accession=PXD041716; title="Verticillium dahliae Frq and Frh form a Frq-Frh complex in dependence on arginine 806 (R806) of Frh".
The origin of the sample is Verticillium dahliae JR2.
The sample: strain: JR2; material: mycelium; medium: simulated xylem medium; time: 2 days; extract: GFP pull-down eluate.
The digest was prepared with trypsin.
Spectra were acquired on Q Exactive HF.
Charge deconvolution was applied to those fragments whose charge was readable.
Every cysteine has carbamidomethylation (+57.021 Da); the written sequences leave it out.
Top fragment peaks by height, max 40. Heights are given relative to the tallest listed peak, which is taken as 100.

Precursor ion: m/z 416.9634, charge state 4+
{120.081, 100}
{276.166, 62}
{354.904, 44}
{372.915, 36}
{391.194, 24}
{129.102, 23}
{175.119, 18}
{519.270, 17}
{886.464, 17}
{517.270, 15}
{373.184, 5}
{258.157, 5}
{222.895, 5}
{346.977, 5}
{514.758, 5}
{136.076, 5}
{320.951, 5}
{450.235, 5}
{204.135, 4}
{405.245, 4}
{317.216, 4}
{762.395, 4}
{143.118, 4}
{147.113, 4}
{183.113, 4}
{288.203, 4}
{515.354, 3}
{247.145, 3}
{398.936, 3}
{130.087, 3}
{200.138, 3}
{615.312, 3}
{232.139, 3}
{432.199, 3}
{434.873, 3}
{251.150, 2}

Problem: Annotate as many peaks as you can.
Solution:
120.08  imm(F)
136.08  imm(Y)
175.12  y(1)
247.15  int. VF
251.15  int. LH
258.16  y(2)-H2O
276.17  y(2)
373.18  y(3)-H2O
391.19  y(3)
405.25  b(3)
450.24  b(7) 2+
514.76  b(8) 2+
517.27  b(4)-NH3
762.40  b(6)

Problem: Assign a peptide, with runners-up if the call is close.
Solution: KYIEDLHEVFDTR (confidence 99%)

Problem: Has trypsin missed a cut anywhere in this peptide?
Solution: Missed sites: 1, after K1.